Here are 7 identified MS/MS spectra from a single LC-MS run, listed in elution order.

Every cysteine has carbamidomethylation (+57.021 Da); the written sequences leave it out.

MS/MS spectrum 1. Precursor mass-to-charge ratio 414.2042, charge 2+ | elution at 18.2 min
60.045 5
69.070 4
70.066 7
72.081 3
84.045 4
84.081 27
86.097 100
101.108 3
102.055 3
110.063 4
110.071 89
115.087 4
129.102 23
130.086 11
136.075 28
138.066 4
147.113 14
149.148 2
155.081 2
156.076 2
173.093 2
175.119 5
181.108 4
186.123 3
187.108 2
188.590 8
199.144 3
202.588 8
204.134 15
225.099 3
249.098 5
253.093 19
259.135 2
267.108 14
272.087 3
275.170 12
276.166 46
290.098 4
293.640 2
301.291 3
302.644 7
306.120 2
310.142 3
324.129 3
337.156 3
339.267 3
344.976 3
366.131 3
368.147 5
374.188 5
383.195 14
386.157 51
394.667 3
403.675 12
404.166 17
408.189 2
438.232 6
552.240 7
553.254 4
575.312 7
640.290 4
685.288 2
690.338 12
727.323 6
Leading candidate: HDALDTR 98%
Theoretical neutral mass: 826.3933 Da
Share of listed intensity explained: 43%
Protein's organism: Homo sapiens
Ion assignments:
60.045 5 ?
69.070 4 ?
70.066 7 ?
72.081 3 ?
84.045 4 ?
84.081 27 ?
86.097 100 imm L/I
101.108 3 ?
102.055 3 ?
110.063 4 ?
110.071 89 imm H
115.087 4 ?
129.102 23 ?
130.086 11 ?
136.075 28 ?
138.066 4 ?
147.113 14 ?
149.148 2 ?
155.081 2 ?
156.076 2 ?
173.093 2 ?
175.119 5 y1
181.108 4 ?
186.123 3 ?
187.108 2 ?
188.590 8 ?
199.144 3 ?
202.588 8 ?
204.134 15 ?
225.099 3 a2
249.098 5 ?
253.093 19 b2
259.135 2 ?
267.108 14 ?
272.087 3 ?
275.170 12 ?
276.166 46 y2
290.098 4 ?
293.640 2 ?
301.291 3 ?
302.644 7 ?
306.120 2 b3-H2O
310.142 3 ?
324.129 3 b3
337.156 3 ?
339.267 3 ?
344.976 3 ?
366.131 3 ?
368.147 5 ?
374.188 5 ?
383.195 14 ?
386.157 51 ?
394.667 3 ?
403.675 12 ?
404.166 17 ?
408.189 2 ?
438.232 6 ?
552.240 7 b5
553.254 4 ?
575.312 7 y5
640.290 4 ?
685.288 2 ?
690.338 12 y6
727.323 6 ?

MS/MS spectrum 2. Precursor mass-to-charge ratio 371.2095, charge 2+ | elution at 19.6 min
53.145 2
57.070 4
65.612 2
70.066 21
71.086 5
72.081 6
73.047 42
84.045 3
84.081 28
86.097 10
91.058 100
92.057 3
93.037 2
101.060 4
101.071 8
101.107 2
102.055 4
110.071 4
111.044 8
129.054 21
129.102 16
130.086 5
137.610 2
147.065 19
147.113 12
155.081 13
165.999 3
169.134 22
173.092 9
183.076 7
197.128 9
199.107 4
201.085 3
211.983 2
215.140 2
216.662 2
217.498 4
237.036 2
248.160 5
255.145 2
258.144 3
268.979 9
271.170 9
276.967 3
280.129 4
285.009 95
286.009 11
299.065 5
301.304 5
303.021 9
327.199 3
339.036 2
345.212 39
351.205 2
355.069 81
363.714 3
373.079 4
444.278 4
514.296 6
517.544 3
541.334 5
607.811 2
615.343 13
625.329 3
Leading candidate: EAPVPTK 99%
Theoretical neutral mass: 740.4069 Da
Share of listed intensity explained: 25%
Protein's organism: Homo sapiens
Ion assignments:
53.145 2 ?
57.070 4 ?
65.612 2 ?
70.066 21 imm P
71.086 5 ?
72.081 6 imm V
73.047 42 ?
84.045 3 imm E-H2O
84.081 28 imm K-NH3
86.097 10 ?
91.058 100 ?
92.057 3 ?
93.037 2 ?
101.060 4 ?
101.071 8 ?
101.107 2 imm K
102.055 4 a1
110.071 4 ?
111.044 8 ?
129.054 21 ?
129.102 16 y1-H2O
130.086 5 y1-NH3
137.610 2 ?
147.065 19 ?
147.113 12 y1
155.081 13 ?
165.999 3 ?
169.134 22 ?
173.092 9 a2
183.076 7 b2-H2O
197.128 9 ?
199.107 4 ?
201.085 3 b2
211.983 2 ?
215.140 2 ?
216.662 2 ?
217.498 4 ?
237.036 2 ?
248.160 5 y2
255.145 2 ?
258.144 3 ?
268.979 9 ?
271.170 9 y5++
276.967 3 ?
280.129 4 b3-H2O
285.009 95 ?
286.009 11 ?
299.065 5 ?
301.304 5 ?
303.021 9 ?
327.199 3 y3-H2O
339.036 2 ?
345.212 39 y3
351.205 2 ?
355.069 81 ?
363.714 3 ?
373.079 4 ?
444.278 4 y4
514.296 6 ?
517.544 3 ?
541.334 5 y5
607.811 2 ?
615.343 13 ?
625.329 3 ?

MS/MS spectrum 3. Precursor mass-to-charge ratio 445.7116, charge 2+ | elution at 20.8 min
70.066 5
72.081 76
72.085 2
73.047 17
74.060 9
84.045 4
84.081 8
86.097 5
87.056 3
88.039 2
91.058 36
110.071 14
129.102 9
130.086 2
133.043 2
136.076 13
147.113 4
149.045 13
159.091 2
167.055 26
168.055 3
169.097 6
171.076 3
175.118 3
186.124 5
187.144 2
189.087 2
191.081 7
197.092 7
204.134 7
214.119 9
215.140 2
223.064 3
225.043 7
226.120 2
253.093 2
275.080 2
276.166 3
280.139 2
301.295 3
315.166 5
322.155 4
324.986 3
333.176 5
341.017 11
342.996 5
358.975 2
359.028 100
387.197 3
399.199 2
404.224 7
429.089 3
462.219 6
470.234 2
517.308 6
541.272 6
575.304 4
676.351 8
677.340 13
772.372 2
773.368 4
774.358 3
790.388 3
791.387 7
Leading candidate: YWAAHDK 90%
Theoretical neutral mass: 889.4083 Da
Share of listed intensity explained: 13%
Protein's organism: Homo sapiens
Ion assignments:
70.066 5 ?
72.081 76 ?
72.085 2 ?
73.047 17 ?
74.060 9 ?
84.045 4 ?
84.081 8 imm K-NH3
86.097 5 ?
87.056 3 ?
88.039 2 imm D
91.058 36 ?
110.071 14 imm H
129.102 9 y1-H2O
130.086 2 y1-NH3
133.043 2 ?
136.076 13 imm Y
147.113 4 y1
149.045 13 ?
159.091 2 imm W
167.055 26 ?
168.055 3 ?
169.097 6 ?
171.076 3 ?
175.118 3 ?
186.124 5 ?
187.144 2 ?
189.087 2 ?
191.081 7 ?
197.092 7 ?
204.134 7 ?
214.119 9 ?
215.140 2 ?
223.064 3 ?
225.043 7 ?
226.120 2 ?
253.093 2 ?
275.080 2 ?
276.166 3 ?
280.139 2 ?
301.295 3 ?
315.166 5 ?
322.155 4 a2
324.986 3 ?
333.176 5 ?
341.017 11 ?
342.996 5 ?
358.975 2 ?
359.028 100 ?
387.197 3 ?
399.199 2 y3
404.224 7 ?
429.089 3 ?
462.219 6 ?
470.234 2 y4
517.308 6 ?
541.272 6 y5
575.304 4 ?
676.351 8 ?
677.340 13 ?
772.372 2 ?
773.368 4 ?
774.358 3 ?
790.388 3 ?
791.387 7 ?
Apparently also in the isolation window: VNTLEEGK (2+), giving 204.134 = y2, 214.119 = b2, 315.166 = b3, 333.176 = y3, 462.219 = y4, 575.304 = y5, 676.351 = y6

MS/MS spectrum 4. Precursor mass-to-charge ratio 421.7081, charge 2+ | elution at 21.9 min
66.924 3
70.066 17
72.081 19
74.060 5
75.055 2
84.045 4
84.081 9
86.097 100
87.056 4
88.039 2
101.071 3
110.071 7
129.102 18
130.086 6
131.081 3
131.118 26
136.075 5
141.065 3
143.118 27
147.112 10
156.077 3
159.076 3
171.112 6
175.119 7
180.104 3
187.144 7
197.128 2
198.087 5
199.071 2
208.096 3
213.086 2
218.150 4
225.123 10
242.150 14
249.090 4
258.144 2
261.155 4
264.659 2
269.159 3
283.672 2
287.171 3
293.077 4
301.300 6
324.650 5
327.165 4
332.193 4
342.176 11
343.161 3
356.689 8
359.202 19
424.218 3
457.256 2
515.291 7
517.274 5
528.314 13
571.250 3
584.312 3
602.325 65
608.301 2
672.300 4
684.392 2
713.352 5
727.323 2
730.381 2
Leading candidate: GITM[+15.9949]YNK 99%
Theoretical neutral mass: 841.4004 Da
Share of listed intensity explained: 37%
Protein's organism: Homo sapiens
Ion assignments:
66.924 3 ?
70.066 17 ?
72.081 19 ?
74.060 5 imm T
75.055 2 ?
84.045 4 ?
84.081 9 imm K-NH3
86.097 100 imm L/I
87.056 4 imm N
88.039 2 ?
101.071 3 ?
110.071 7 ?
129.102 18 y1-H2O
130.086 6 y1-NH3
131.081 3 ?
131.118 26 ?
136.075 5 imm Y
141.065 3 ?
143.118 27 a2
147.112 10 y1
156.077 3 ?
159.076 3 ?
171.112 6 b2
175.119 7 ?
180.104 3 ?
187.144 7 ?
197.128 2 ?
198.087 5 ?
199.071 2 ?
208.096 3 ?
213.086 2 ?
218.150 4 ?
225.123 10 ?
242.150 14 ?
249.090 4 ?
258.144 2 ?
261.155 4 y2
264.659 2 ?
269.159 3 ?
283.672 2 ?
287.171 3 ?
293.077 4 ?
301.300 6 ?
324.650 5 ?
327.165 4 ?
332.193 4 ?
342.176 11 ?
343.161 3 ?
356.689 8 ?
359.202 19 ?
424.218 3 y3
457.256 2 ?
515.291 7 ?
517.274 5 ?
528.314 13 ?
571.250 3 y4
584.312 3 ?
602.325 65 ?
608.301 2 y5-CH4SO
672.300 4 y5
684.392 2 ?
713.352 5 ?
727.323 2 ?
730.381 2 ?

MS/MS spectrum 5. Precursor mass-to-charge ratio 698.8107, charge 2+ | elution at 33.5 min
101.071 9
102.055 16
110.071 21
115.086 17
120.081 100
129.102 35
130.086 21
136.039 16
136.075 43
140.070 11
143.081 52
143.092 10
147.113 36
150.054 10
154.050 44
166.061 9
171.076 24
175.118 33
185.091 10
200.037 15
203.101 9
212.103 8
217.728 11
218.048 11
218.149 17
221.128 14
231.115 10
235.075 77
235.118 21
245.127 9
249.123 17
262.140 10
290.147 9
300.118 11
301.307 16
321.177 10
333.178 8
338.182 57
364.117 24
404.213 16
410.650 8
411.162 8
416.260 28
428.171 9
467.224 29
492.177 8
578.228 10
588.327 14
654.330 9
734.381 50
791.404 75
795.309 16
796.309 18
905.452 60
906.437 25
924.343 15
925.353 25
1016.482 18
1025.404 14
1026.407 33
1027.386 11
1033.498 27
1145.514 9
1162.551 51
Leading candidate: SM[+15.9949]EQNGPGLEYR 99%
Theoretical neutral mass: 1395.6089 Da
Share of listed intensity explained: 43%
Protein's organism: Homo sapiens
Ion assignments:
101.071 9 imm Q
102.055 16 imm E
110.071 21 ?
115.086 17 ?
120.081 100 ?
129.102 35 ?
130.086 21 ?
136.039 16 ?
136.075 43 imm Y
140.070 11 ?
143.081 52 ?
143.092 10 ?
147.113 36 ?
150.054 10 ?
154.050 44 ?
166.061 9 ?
171.076 24 b2-CH4SO
175.118 33 y1
185.091 10 ?
200.037 15 ?
203.101 9 ?
212.103 8 internal GPG
217.728 11 ?
218.048 11 ?
218.149 17 ?
221.128 14 ?
231.115 10 ?
235.075 77 b2
235.118 21 ?
245.127 9 ?
249.123 17 ?
262.140 10 ?
290.147 9 ?
300.118 11 b3-CH4SO
301.307 16 ?
321.177 10 ?
333.178 8 ?
338.182 57 y2
364.117 24 b3
404.213 16 ?
410.650 8 ?
411.162 8 ?
416.260 28 ?
428.171 9 ?
467.224 29 y3
492.177 8 b4
578.228 10 ?
588.327 14 ?
654.330 9 ?
734.381 50 y6
791.404 75 y7
795.309 16 ?
796.309 18 ?
905.452 60 y8
906.437 25 ?
924.343 15 ?
925.353 25 ?
1016.482 18 y9-NH3
1025.404 14 ?
1026.407 33 ?
1027.386 11 ?
1033.498 27 y9
1145.514 9 y10-NH3
1162.551 51 y10

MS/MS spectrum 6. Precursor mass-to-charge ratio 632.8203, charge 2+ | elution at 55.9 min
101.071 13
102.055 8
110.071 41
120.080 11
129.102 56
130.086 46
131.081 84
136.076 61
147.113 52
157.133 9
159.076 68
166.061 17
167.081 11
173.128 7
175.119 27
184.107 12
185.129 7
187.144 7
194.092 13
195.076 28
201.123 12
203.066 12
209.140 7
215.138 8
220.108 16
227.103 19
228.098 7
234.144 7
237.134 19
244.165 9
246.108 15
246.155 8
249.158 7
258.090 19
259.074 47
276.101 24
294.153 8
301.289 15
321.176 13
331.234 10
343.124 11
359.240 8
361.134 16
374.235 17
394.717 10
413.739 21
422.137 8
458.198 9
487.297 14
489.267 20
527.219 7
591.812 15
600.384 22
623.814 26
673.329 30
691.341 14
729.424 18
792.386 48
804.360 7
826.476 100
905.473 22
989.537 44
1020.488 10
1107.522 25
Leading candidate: QM[+15.9949]YPELQIAR 99%
Theoretical neutral mass: 1263.6282 Da
Share of listed intensity explained: 34%
Protein's organism: Homo sapiens
Ion assignments:
101.071 13 a1
102.055 8 imm E
110.071 41 ?
120.080 11 ?
129.102 56 ?
130.086 46 ?
131.081 84 ?
136.076 61 imm Y
147.113 52 ?
157.133 9 ?
159.076 68 ?
166.061 17 ?
167.081 11 ?
173.128 7 ?
175.119 27 y1
184.107 12 ?
185.129 7 ?
187.144 7 ?
194.092 13 ?
195.076 28 ?
201.123 12 ?
203.066 12 ?
209.140 7 ?
215.138 8 ?
220.108 16 ?
227.103 19 ?
228.098 7 ?
234.144 7 ?
237.134 19 ?
244.165 9 ?
246.108 15 ?
246.155 8 y2
249.158 7 ?
258.090 19 b2-H2O
259.074 47 b2-NH3
276.101 24 b2
294.153 8 ?
301.289 15 ?
321.176 13 ?
331.234 10 ?
343.124 11 ?
359.240 8 y3
361.134 16 ?
374.235 17 ?
394.717 10 ?
413.739 21 y7++
422.137 8 b3-NH3
458.198 9 ?
487.297 14 y4
489.267 20 ?
527.219 7 ?
591.812 15 ?
600.384 22 y5
623.814 26 precursor-H2O++
673.329 30 ?
691.341 14 ?
729.424 18 y6
792.386 48 ?
804.360 7 ?
826.476 100 y7
905.473 22 ?
989.537 44 y8
1020.488 10 ?
1107.522 25 ?

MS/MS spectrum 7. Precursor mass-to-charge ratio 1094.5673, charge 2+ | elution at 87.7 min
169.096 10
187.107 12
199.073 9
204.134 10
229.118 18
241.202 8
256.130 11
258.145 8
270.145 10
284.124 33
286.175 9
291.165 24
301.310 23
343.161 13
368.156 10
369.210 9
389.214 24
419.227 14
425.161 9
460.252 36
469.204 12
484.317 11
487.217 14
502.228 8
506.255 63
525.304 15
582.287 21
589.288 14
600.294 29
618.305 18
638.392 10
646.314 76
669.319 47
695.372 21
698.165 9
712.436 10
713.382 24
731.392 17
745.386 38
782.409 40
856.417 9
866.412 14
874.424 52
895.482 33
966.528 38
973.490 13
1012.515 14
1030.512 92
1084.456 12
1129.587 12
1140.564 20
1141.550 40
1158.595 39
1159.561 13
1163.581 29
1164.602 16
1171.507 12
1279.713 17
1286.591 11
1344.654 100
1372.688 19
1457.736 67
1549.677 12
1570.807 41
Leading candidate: TSTASGLLLWQGVEVGEAGQGK 99%
Theoretical neutral mass: 2187.1172 Da
Share of listed intensity explained: 55%
Protein's organism: Homo sapiens
Ion assignments:
169.096 10 ?
187.107 12 y2-NH3
199.073 9 ?
204.134 10 y2
229.118 18 internal VE
241.202 8 ?
256.130 11 ?
258.145 8 internal SGL
270.145 10 ?
284.124 33 ?
286.175 9 ?
291.165 24 ?
301.310 23 ?
343.161 13 b4-H2O
368.156 10 ?
369.210 9 ?
389.214 24 y4
419.227 14 ?
425.161 9 ?
460.252 36 y5
469.204 12 ?
484.317 11 ?
487.217 14 b6-H2O
502.228 8 ?
506.255 63 ?
525.304 15 ?
582.287 21 ?
589.288 14 y6
600.294 29 b7-H2O
618.305 18 b7
638.392 10 ?
646.314 76 y7
669.319 47 ?
695.372 21 ?
698.165 9 ?
712.436 10 ?
713.382 24 b8-H2O
731.392 17 b8
745.386 38 y8
782.409 40 ?
856.417 9 y9-H2O
866.412 14 ?
874.424 52 y9
895.482 33 ?
966.528 38 ?
973.490 13 y10
1012.515 14 y11-H2O
1030.512 92 y11
1084.456 12 ?
1129.587 12 ?
1140.564 20 y12-H2O
1141.550 40 y12-NH3
1158.595 39 b11
1159.561 13 ?
1163.581 29 ?
1164.602 16 ?
1171.507 12 ?
1279.713 17 ?
1286.591 11 ?
1344.654 100 y13
1372.688 19 ?
1457.736 67 y14
1549.677 12 ?
1570.807 41 y15

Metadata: Derived from Homo sapiens. Digestion was done with trypsin. These are HCD spectra.